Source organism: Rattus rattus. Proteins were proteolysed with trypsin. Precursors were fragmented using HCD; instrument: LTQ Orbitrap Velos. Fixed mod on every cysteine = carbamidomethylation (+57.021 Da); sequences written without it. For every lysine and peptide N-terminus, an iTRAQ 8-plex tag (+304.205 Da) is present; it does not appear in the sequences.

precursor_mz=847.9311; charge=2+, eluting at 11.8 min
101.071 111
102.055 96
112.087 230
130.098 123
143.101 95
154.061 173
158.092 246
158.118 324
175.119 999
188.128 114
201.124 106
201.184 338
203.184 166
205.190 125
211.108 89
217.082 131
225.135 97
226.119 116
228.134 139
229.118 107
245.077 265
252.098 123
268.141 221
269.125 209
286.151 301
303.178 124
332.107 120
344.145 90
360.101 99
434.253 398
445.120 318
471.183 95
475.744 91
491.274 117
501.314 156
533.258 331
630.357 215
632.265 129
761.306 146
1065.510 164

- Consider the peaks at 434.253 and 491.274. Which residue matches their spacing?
  The residue matching the gap of 57.021 is glycine (G), residue mass 57.021.

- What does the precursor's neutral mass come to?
  The expression (m/z − 1.00728) × 2 evaluates to 1693.848 Da.

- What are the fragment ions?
  101.071,imm(Q)
102.055,imm(E)
112.087,imm(R-NH3)
158.092,y1-NH3
175.119,y1
201.124,internal EV-CO
211.108,internal EV-H2O
217.082,internal TD
228.134,internal VQ
229.118,internal EV
245.077,internal DE
286.151,y2-NH3
303.178,y2
332.107,internal TDD
344.145,internal DEV
360.101,internal DDE
434.253,b1
475.744,b6^2+
491.274,b2
501.314,y4
533.258,b7^2+
630.357,y5
1065.510,b7

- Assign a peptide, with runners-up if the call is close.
    EGSRTDDEVVQR: 0.99